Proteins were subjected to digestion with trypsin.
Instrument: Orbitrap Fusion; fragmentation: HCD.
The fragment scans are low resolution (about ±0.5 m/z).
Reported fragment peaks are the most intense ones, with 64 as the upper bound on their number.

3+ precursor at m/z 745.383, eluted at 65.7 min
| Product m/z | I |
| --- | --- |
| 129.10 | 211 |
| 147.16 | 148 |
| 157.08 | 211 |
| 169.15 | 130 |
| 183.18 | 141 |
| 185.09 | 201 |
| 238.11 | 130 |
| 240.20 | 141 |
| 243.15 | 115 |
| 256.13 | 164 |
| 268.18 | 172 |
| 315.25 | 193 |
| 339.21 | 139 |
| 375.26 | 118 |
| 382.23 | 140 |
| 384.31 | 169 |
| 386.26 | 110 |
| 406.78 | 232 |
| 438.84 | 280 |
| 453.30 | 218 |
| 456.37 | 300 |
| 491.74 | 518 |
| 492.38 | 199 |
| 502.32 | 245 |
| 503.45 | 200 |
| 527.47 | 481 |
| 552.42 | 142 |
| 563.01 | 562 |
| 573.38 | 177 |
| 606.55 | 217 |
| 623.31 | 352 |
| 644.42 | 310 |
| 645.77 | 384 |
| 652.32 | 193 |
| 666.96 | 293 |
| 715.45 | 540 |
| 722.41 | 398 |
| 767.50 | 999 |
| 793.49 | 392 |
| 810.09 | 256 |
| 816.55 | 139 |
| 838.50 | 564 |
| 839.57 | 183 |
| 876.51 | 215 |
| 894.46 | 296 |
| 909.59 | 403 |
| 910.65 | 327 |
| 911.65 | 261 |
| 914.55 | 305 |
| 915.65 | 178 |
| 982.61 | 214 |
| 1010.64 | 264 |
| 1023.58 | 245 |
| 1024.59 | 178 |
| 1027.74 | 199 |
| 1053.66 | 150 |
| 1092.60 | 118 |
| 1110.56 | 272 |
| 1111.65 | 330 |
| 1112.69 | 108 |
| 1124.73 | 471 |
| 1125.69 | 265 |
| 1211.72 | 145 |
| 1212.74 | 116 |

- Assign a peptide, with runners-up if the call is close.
  RYSSEVATESPLDFTKYLK
Match confidence: firm

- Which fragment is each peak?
  129.10: a1 or y1-H2O | 147.16: y1 | 563.01: y9^2 | 606.55: y10^2 | 623.31: b5 | 722.41: b6 | 793.49: b7 | 876.51: b8-H2O | 894.46: b8 | 914.55: y7 | 915.65: y7 isotope | 1010.64: y8-NH3 | 1023.58: b9 | 1024.59: b9 isotope | 1027.74: y8 | 1110.56: b10 | 1124.73: y9 | 1125.69: y9 isotope | 1211.72: y10 | 1212.74: y10 isotope